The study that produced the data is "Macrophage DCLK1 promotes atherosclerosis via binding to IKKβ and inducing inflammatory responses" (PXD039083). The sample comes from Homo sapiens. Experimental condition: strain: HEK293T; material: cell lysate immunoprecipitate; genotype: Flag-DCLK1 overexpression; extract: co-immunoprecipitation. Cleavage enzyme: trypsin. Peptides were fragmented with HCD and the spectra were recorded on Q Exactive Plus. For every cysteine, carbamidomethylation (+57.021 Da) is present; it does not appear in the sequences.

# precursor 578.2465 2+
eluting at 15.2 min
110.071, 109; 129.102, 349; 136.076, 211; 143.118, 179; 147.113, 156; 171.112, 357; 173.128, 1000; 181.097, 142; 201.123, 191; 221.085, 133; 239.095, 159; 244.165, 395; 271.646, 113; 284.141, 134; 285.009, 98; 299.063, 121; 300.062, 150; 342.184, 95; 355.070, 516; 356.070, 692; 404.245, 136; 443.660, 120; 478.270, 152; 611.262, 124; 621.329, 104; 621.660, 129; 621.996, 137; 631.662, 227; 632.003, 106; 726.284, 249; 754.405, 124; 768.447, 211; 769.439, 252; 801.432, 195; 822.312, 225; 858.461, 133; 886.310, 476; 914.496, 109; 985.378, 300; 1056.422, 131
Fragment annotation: {"y1+": 147.11, "y5+": 611.26, "y6+": 726.28, "y7+": 886.31, "y7++": 443.66, "y8+": 985.38, "y9+": 1056.42, "b2+": 171.11, "y1-H2O+": 129.10, "y7-CH4SO+": 822.31, "a2+": 143.12}
Possible identities:
  VAVCDMM[Oxidation]EGK - likely, 65%
  VAVCDM[Oxidation]MEGK - long shot, 35%
Protein: Ubiquitin-conjugating enzyme E2 Z (UBE2Z, Q9H832)
Precursor neutral mass: 1154.478 Da